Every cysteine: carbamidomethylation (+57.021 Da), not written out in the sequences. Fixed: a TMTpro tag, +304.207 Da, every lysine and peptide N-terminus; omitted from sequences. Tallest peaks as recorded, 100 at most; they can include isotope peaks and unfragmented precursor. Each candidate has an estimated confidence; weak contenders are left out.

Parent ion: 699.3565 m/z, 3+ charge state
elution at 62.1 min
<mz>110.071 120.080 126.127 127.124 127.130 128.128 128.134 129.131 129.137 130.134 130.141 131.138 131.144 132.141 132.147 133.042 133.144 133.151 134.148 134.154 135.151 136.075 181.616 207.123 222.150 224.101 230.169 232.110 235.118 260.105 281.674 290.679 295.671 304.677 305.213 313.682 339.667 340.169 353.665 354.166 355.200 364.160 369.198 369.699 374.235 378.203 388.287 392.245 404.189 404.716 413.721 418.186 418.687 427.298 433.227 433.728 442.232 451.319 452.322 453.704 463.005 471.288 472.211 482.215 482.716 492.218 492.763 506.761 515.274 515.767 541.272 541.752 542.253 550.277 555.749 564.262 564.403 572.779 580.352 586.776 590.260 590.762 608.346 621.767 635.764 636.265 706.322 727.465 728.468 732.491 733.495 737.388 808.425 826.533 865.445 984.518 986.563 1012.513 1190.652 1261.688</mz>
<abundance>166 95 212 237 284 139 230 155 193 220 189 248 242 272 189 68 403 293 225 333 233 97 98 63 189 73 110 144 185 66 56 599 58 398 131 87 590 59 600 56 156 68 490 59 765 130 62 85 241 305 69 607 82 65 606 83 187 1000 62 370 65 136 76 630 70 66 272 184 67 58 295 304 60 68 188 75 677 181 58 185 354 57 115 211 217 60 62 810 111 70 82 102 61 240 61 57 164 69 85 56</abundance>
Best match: S[+79.9663]PHEAGFCVYLK
Confidence in the match: almost certain, 99%
Modifications: phosphorylation on S1; Elemental formula: C80[13C]14H145N18[15N]4O27PS; Mass error: +0.8 ppm; Bonds covered: 10 of 11; Protein: RNA-binding protein 12 (RBM12, Q9NTZ6); Measured neutral mass: 2095.048 Da; Order not shown by the fragments: P2-H3
Marked peaks:
* 451.319 = y1
* 727.465 = y3
* 564.403 = y2
* 482.215 = b6^2
* 418.186 = b4^2
* 433.227 = b6-98^2
* 353.665 = b3^2
* 369.198 = b4-98^2
* 133.144 = reporter ion
* 304.677 = b3-98^2
* 453.704 = b5^2
* 134.154 = reporter ion
* 404.716 = b5-98^2
* 541.272 = a2
* 133.151 = reporter ion
* 127.130 = reporter ion
* 132.141 = reporter ion
* 131.138 = reporter ion
* 131.144 = reporter ion
* 826.533 = y4
* 127.124 = reporter ion
* 135.151 = reporter ion
* 128.134 = reporter ion
* 134.148 = reporter ion
* 130.134 = reporter ion
* 635.764 = b8^2
* 126.127 = reporter ion
* 129.137 = reporter ion
* 132.147 = reporter ion
* 130.141 = reporter ion
* 555.749 = b7^2
* 586.776 = b8-98^2
* 235.118 = int(PH)
* 506.761 = b7-98^2
* 110.071 = H immonium
* 986.563 = y5
* 129.131 = reporter ion
* 232.110 = int(CV-28)
* 128.128 = reporter ion
* 471.288 = b2-98
* 305.213 = whole tag
* 608.346 = b3-98
* 728.468 = y3 iso1
* 737.388 = b4-98
* 136.075 = Y immonium
* 120.080 = F immonium
* 1190.652 = y7
* 433.728 = b6-98^2 iso1
* 418.687 = b4^2 iso1
* 472.211 = b1
* 482.716 = b6^2 iso1
* 1012.513 = b7-98
* 133.042 = C(cam) immonium
* 364.160 = int(PHE)
* 492.218 = int(PHEAG)
* 260.105 = int(CV)
* 207.123 = int(PH-28)
* 452.322 = y1 iso1
* 706.322 = b3
* 808.425 = b5-98
* 865.445 = b6-98
* 636.265 = b8^2 iso1
* 369.699 = b4-98^2 iso1
* 354.166 = b3^2 iso1
* 1261.688 = y8

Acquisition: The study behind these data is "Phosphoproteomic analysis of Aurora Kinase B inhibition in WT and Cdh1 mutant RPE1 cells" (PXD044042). Source species: Homo sapiens. Sample conditions: strain: RPE1; material: cells; tmt mix: wild type and Cdh1 mutant, barasertib and untreated. The proteins had been digested by trypsin. Fragment spectra were generated by HCD and measured on Orbitrap Eclipse.